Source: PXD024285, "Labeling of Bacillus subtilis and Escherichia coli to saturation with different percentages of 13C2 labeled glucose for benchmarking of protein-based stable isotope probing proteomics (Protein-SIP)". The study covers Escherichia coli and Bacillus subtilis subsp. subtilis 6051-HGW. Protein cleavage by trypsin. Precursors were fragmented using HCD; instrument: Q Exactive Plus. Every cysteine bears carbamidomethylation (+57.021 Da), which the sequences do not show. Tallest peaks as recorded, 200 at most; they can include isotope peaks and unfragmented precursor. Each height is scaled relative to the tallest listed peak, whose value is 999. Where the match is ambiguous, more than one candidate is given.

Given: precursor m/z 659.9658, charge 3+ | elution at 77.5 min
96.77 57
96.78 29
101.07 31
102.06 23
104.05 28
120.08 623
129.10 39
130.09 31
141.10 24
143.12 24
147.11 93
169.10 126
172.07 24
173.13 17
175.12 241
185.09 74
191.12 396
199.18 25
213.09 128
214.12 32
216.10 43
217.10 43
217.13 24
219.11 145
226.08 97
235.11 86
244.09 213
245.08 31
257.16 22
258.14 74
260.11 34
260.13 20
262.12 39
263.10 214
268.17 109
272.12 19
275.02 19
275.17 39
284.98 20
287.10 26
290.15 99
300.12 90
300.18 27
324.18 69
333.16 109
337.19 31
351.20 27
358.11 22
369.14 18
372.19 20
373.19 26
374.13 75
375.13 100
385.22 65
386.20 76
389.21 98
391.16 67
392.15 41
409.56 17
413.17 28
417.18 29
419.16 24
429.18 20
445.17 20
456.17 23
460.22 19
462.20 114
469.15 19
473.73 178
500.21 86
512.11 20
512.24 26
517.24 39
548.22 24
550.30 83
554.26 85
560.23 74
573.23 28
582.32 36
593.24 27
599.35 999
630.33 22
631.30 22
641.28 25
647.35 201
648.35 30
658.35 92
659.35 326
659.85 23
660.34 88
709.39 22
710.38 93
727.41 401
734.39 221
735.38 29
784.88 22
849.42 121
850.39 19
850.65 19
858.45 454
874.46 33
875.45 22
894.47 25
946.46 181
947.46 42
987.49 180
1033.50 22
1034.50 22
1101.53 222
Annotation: 147.11: y1, 275.17: y2, 550.30: y4, 647.35: y5, 324.18: y5++, 734.39: y6, 849.42: y7, 946.46: y8, 473.73: y8++, 1033.50: y9, 517.24: y9++, 263.10: b2, 392.15: b3, 560.23: b5, 129.10: y1-H2O, 130.09: y1-NH3, 257.16: y2-H2O, 258.14: y2-NH3, 385.22: y3-H2O, 386.20: y3-NH3, 630.33: y5-NH3, 784.88: y15-H2O++, 374.13: b3-H2O, 641.28: b6-H2O, 235.11: a2, 268.17: int. PAV, 287.10: int. NGD, 300.12: int. DSP, 373.19: int. PFQ, 413.17: int. DEPA, 460.22: int. SPFQ, 554.26: int. PAVNGD, 101.07: imm(Q), 102.06: imm(E), 120.08: imm(F), 648.35: y5 isotope, 947.46: y8 isotope, 1034.50: y9 isotope
First choice: FDEPAVNGDSPDSPFQQK [confident, 99%]
Mods: none; Elemental formula: C86H124N22O32; Precursor error: +0.2 ppm; Intensity explained: 35%; Bonds covered: 11 of 17; Species: Escherichia coli; Precursor neutral mass: 1976.876 Da; Order not shown by the fragments: F1-D2, P4-A5, V6-D9, F15-Q16
Apparently also in the isolation window: AFNEMQPIVDR, 2+, precursor 660.32. Ions: 175.12: y1, 219.11: b2, 290.15: y2, 333.16: b3, 389.21: y3, 462.20: b4, 593.24: b5, 599.35: y5, 727.41: y6, 858.45: y7, 987.49: y8